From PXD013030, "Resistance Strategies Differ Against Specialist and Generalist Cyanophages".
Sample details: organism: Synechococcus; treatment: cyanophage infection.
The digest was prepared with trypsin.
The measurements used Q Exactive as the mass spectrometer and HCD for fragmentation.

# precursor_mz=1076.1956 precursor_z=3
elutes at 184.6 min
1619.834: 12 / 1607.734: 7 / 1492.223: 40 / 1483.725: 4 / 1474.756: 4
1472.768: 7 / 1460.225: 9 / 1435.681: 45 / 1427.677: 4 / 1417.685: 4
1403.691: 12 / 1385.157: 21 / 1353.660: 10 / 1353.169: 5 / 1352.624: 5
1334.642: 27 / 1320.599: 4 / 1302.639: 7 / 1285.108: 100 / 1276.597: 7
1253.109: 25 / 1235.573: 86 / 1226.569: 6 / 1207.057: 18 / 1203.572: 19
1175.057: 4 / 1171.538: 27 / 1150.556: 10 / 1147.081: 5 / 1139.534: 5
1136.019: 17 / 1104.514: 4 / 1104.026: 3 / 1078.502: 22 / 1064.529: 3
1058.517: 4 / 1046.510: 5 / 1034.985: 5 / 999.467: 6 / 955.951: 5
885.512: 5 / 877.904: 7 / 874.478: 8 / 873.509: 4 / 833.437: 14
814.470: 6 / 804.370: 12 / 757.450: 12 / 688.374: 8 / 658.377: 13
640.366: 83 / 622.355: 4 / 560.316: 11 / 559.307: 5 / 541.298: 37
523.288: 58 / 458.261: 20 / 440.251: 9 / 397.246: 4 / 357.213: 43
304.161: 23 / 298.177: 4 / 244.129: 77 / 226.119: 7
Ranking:
1. [Carbamidomethyl]-SVITTVVGAADSASRFPSASDM[Oxidation]ESVQGSIQR, probability 75%
Explained peaks: 1285.11 -> y25²⁺; 1235.57 -> y24²⁺; 640.37 -> b6-H2O; 244.13 -> b2; 1435.68 -> y28²⁺; 357.21 -> b3; 1492.22 -> y29²⁺; 541.30 -> b5-H2O; 1171.54 -> y22²⁺; 1334.64 -> y26²⁺; 1253.11 -> y25-CH4SO²⁺; 1078.50 -> y20²⁺; 1385.16 -> y27²⁺; 458.26 -> b4; 1203.57 -> y24-CH4SO²⁺; 1207.06 -> y23²⁺; 1136.02 -> y21²⁺; 658.38 -> b6; 757.45 -> b7; 804.37 -> y15²⁺; 1403.69 -> y28-CH4SO²⁺; 1619.83 -> b16; 560.32 -> y5; 1150.56 -> y10; 440.25 -> b4-H2O; 1460.23 -> y29-CH4SO²⁺; 688.37 -> y6; 874.48 -> y8; 1472.77 -> b15; 1607.73 -> y15; 1276.60 -> y25-NH3²⁺; 226.12 -> b2-H2O; 1302.64 -> y26-CH4SO²⁺; 877.90 -> y16²⁺; 814.47 -> b8; 999.47 -> y18²⁺; 1226.57 -> y24-H2O²⁺; 1139.53 -> y22-CH4SO²⁺; 1046.51 -> y20-CH4SO²⁺; 955.95 -> y17²⁺; 885.51 -> b9; 1352.62 -> y12; 559.31 -> b5; 1034.99 -> y19²⁺; 1483.73 -> y29-NH3²⁺; 1175.06 -> y23-CH4SO²⁺; 1104.03 -> b22-NH3²⁺